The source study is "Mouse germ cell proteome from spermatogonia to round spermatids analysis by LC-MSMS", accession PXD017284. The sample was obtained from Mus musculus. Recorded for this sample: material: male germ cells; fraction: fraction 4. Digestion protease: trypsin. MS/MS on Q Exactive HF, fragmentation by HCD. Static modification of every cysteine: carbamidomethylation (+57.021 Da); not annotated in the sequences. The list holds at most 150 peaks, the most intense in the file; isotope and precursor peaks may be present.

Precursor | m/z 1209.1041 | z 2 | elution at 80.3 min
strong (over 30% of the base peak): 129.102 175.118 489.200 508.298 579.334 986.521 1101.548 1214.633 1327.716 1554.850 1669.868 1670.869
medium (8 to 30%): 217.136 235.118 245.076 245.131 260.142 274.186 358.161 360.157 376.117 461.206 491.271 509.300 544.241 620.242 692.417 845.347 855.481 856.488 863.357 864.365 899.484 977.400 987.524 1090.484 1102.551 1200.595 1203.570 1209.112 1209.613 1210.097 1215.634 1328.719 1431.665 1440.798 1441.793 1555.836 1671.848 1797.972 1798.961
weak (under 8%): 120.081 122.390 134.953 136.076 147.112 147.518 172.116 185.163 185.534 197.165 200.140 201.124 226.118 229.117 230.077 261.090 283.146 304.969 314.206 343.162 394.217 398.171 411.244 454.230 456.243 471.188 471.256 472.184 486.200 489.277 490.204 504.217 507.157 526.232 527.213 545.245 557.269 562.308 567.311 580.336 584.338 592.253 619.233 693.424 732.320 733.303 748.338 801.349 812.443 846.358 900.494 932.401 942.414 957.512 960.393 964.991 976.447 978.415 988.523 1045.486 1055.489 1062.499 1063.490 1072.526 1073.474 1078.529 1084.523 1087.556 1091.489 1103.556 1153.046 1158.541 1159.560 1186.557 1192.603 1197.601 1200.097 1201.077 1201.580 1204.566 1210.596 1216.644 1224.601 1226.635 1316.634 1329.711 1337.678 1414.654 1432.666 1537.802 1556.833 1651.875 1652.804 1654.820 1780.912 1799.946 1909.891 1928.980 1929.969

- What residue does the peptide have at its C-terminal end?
  It is arginine (R).

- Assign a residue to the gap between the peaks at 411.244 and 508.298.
  The separation is 97.054, consistent with proline (P) at residue mass 97.053.

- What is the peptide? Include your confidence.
  MLDEMKDNLLLDMYLAPHVR (prob. 99%)

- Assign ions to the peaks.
  imm Y = 136.076, y1 = 175.118, int LD-CO = 201.124, a2 = 217.136, int LD = 229.117, int DN = 230.077, int PH = 235.118, int DE = 245.076, b2 = 245.131, int MK = 260.142, int EM = 261.090, y2 = 274.186, int DNL = 343.162, int LDE = 358.161, b3 = 360.157, int DEM = 376.117, y3-NH3 = 394.217, y3 = 411.244, int DNLL = 456.243, a4 = 461.206, b4-H2O = 471.188, int KDNL = 471.256, b4 = 489.200, b4 M+1 = 490.204, y4-NH3 = 491.271, y4 = 508.298, y4 M+1 = 509.300, y5-NH3 = 562.308, y5 = 579.334, y5 M+1 = 580.336, b5 = 620.242, y6 = 692.417, y6 M+1 = 693.424, b6 = 748.338, b7-H2O = 845.347, y7 = 855.481, y7 M+1 = 856.488, b7 = 863.357, b7 M+1 = 864.365, y15++ = 899.484, b8 = 977.400, y8 = 986.521, y8 M+1 = 987.524, y8 M+2 = 988.523, a9 = 1062.499, y18-NH3++ = 1078.529, y9-NH3 = 1084.523, b9 = 1090.484, b9 M+1 = 1091.489, y9 = 1101.548, y9 M+1 = 1102.551, y9 M+2 = 1103.556, b10-NH3 = 1186.557, y10-NH3 = 1197.601, parent-H2O++ = 1200.097, parent-NH3++ = 1200.595, b10 = 1203.570, b10 M+1 = 1204.566, y10 = 1214.633, y10 M+1 = 1215.634, y10 M+2 = 1216.644, y11 = 1327.716, y11 M+1 = 1328.719, y11 M+2 = 1329.711, b12-NH3 = 1414.654, y12 = 1440.798, y12 M+1 = 1441.793, y13-NH3 = 1537.802, y13 = 1554.850, y14 = 1669.868, y14 M+1 = 1670.869, y15 = 1797.972, y15 M+1 = 1798.961, b16 = 1909.891

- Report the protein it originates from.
  COP9 signalosome complex subunit 1 (Gps1, Q99LD4), residues 324 to 343.

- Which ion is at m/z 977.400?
  m/z 977.400 is labelled b8, which refers to the first 8 residues (MLDEMKDN), charge 1+.